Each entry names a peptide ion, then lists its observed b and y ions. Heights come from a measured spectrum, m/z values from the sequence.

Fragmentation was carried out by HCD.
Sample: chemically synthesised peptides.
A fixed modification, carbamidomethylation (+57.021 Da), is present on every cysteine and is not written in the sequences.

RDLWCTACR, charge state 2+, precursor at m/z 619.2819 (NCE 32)
-----
175.119/100 (y1)
272.135/57 (b2)
286.153/6 (b4^2)
335.150/5 (y2)
385.219/17 (b3)
406.187/10 (y3)
507.234/14 (y4)
571.299/23 (b4)
667.265/32 (y5)
731.329/20 (b5)
832.377/19 (b6)
853.344/32 (y6)
903.414/44 (b7)
966.428/60 (y7)
1063.445/25 (b8)
1081.455/53 (y8)
-----

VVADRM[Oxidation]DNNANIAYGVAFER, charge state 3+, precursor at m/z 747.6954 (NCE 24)
-----
175.119/4 (y1)
199.144/12 (b2)
270.181/2 (b3)
304.162/2 (y2)
421.214/7 (y7^2)
451.230/11 (y3)
456.732/2 (y8^2)
459.211/1 (b8^2)
513.274/2 (y9^2)
516.232/14 (b9^2)
522.267/22 (y4)
541.309/1 (b5)
551.751/30 (b10^2)
608.772/66 (b11^2)
621.336/12 (y5)
665.314/65 (b12^2)
678.357/74 (y6)
688.345/1 (b6)
700.833/21 (b13^2)
719.857/2 (y13^2)
782.365/9 (b14^2)
803.372/5 (b7)
810.875/4 (b15^2)
841.420/94 (y7)
912.457/100 (y8)
917.415/3 (b8)
1021.971/15 (y18^2)
1025.542/17 (y9)
1031.458/6 (b9)
1102.495/11 (b10)
1139.584/20 (y10)
1210.621/3 (y11)
1216.537/15 (b11)
1329.622/4 (b12)
1400.659/4 (b13)
-----

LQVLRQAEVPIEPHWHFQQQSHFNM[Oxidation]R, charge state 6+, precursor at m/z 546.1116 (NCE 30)
-----
175.119/9 (y1)
242.150/88 (b2)
341.218/6 (b3)
360.666/8 (y5^2)
404.182/3 (y6^2)
405.253/3 (b7^2)
436.197/17 (y3)
446.872/3 (y10^3)
468.211/6 (y7^2)
469.775/24 (b8^2)
492.558/7 (y11^3)
519.309/12 (b9^2)
532.241/7 (y8^2)
554.585/9 (y12^3)
567.835/3 (b10^2)
583.266/28 (y4)
596.270/9 (y9^2)
600.271/45 (y13^3)
632.622/100 (y14^3)
669.804/25 (y10^2)
675.636/20 (y15^3)
713.331/25 (y16^3)
720.325/17 (y5)
738.333/48 (y11^2)
738.462/2 (b6)
745.682/97 (y17^3)
831.373/39 (y12^2)
899.903/10 (y13^2)
935.415/10 (y7)
938.542/30 (b8)
948.429/45 (y14^2)
1012.950/8 (y15^2)
1037.610/21 (b9)
1063.474/5 (y8)
1069.492/3 (y16^2)
1191.532/3 (y9)
-----

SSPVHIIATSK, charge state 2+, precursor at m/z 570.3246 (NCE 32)
-----
147.113/11 (y1)
175.071/11 (b2)
234.145/11 (y2)
272.124/5 (b3)
335.193/7 (y3)
371.193/3 (b4)
385.232/40 (y7^2)
406.230/10 (y4)
434.766/6 (y8^2)
483.293/100 (y9^2)
508.251/8 (b5)
519.314/18 (y5)
526.809/19 (y10^2)
632.398/20 (y6)
734.420/4 (b7)
769.457/41 (y7)
805.457/3 (b8)
868.525/9 (y8)
906.504/2 (b9)
965.578/19 (y9)
993.536/2 (b10)
-----